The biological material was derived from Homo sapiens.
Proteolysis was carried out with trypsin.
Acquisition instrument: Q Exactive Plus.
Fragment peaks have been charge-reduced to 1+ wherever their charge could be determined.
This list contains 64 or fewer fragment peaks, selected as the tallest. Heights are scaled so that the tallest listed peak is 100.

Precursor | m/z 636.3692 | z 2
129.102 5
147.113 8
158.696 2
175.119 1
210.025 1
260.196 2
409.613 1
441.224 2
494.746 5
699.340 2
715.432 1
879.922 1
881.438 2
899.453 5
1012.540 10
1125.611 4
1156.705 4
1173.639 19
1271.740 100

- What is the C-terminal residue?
  K, lysine.

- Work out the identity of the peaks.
  147.113 y1 +K; 260.196 y2 +I; 1156.705 y10; 699.340 b6; 899.453 b8 +IS; 1012.540 b9 +I; 1125.611 b10 +I; 129.102 y1-H2O; 881.438 b8-H2O; 441.224 b8-H2O 2+

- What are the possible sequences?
  DQLRADISIIK, secure